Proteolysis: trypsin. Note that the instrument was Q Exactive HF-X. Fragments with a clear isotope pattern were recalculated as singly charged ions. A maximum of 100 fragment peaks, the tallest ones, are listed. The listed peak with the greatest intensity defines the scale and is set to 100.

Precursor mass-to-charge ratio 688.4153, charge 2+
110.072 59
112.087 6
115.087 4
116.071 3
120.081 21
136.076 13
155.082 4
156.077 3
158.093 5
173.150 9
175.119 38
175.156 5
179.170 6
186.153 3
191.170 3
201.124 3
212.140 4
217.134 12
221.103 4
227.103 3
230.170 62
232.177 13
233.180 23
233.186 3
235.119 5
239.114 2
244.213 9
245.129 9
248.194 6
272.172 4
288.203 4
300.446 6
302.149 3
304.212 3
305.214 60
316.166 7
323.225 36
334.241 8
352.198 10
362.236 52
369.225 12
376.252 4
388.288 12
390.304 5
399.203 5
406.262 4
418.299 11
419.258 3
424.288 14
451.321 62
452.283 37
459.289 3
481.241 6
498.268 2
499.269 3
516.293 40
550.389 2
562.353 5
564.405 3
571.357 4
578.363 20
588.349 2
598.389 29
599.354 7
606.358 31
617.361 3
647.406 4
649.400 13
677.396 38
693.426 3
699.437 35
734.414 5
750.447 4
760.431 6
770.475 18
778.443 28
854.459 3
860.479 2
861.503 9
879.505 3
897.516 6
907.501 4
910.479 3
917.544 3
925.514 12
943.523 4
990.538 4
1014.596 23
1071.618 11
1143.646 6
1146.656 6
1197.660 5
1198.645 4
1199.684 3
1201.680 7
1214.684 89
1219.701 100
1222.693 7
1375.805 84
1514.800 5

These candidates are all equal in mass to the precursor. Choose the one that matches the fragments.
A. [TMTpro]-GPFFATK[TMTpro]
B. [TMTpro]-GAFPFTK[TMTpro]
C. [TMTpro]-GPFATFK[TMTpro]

Answer: C ([TMTpro]-GPFATFK[TMTpro]). Number of matched b and y ions: 8 for A, 6 for B and 12 for C.

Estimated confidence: 0.99
Labelled peaks: {"imm(F)": 120.081, "cleaved tag": 305.214, "int PFA": 316.166, "a1": 334.241, "b1": 362.236, "y1": 451.321, "b2": 459.289, "a3": 578.363, "b3-H2O": 588.349, "y2": 598.389, "b3": 606.358, "a4": 649.400, "b4": 677.396, "y3": 699.437, "a5": 750.447, "b5-H2O": 760.431, "y4": 770.475, "b5": 778.443, "a6": 897.516, "b6-H2O": 907.501, "y5": 917.544, "b6": 925.514, "y6": 1014.596}